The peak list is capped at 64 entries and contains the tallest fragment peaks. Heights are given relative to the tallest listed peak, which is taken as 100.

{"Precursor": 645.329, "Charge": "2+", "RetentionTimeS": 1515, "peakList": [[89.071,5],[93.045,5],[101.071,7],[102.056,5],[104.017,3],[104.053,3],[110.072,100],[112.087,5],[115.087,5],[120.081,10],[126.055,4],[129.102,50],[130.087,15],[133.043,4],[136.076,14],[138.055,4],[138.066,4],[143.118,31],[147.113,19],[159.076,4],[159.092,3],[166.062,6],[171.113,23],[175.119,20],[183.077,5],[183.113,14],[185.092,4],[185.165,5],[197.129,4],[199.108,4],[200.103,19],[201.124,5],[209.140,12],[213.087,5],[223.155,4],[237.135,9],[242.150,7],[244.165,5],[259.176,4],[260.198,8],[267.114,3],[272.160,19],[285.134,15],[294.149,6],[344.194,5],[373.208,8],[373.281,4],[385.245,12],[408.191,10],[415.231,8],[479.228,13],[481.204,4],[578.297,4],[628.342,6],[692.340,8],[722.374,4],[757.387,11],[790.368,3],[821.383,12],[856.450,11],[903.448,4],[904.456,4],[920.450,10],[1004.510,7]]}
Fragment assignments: imm. Q = 101.07; imm. E = 102.06; imm. M = 104.05; y1-H2O = 129.10; y1-NH3 = 130.09; a2 = 143.12; y1 = 147.11; b2 = 171.11; b3 = 242.15; y2 = 294.15; y3-CH4SO = 344.19; y3 = 408.19; y4-CH4SO = 415.23; y4 = 479.23; y5 = 578.30; y6-CH4SO = 628.34; y6 = 692.34; y7-CH4SO = 757.39; y7 = 821.38; y8-CH4SO = 856.45; y8 = 920.45
Best hit: GIAQVENVANM(+15.99)K, probability 99%
Modifications: oxidation on M11 | Formula: C53H92N16O19S | Matched intensity: 40% | Bond coverage: 10 of 11 | Precursor neutral mass: 1288.643 Da

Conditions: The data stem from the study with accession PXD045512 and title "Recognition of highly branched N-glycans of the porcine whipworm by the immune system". Sample from Trichuris suis. Digested with trypsin. For these measurements the instrument was Q Exactive.